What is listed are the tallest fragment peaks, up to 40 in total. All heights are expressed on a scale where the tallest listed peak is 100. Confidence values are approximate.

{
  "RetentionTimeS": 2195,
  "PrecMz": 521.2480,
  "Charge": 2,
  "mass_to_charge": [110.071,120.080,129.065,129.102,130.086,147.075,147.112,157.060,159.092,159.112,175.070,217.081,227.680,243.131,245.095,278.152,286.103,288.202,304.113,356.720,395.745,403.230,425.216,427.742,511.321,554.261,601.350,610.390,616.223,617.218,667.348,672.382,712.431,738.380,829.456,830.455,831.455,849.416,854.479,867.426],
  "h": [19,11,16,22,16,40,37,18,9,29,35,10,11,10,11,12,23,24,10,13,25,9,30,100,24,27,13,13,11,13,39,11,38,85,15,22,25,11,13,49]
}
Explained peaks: 120.080 = immonium F; 129.102 = y1-H2O; 130.086 = y1-NH3; 147.075 = a2; 147.112 = y1; 157.060 = b2-H2O; 175.070 = b2; 217.081 = int SE; 243.131 = int LE; 278.152 = y2; 286.103 = b3-H2O; 304.113 = b3; 425.216 = y3; 554.261 = y4; 667.348 = y5; 738.380 = y6; 849.416 = y7-H2O; 867.426 = y7
Proposed sequence: SSEALEFMK 0.99
Elemental formula: C45H72N10O16S | Bonds covered: 7 of 8 | Protein: BSD domain-containing protein 1 (BSDC1, Q9NW68) | Position in protein: 25-33 | Neutral mass: 1040.481 Da | Order not fixed by the main ion series: none

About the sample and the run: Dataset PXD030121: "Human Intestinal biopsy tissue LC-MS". This sample is of Homo sapiens origin. The sample: material: colon biopsy tissue; clinical group: severe ulcerative colitis; treatment: none (no infliximab history). The digest was prepared with trypsin. The spectra come from Orbitrap Exploris 480, and fragmentation was by HCD.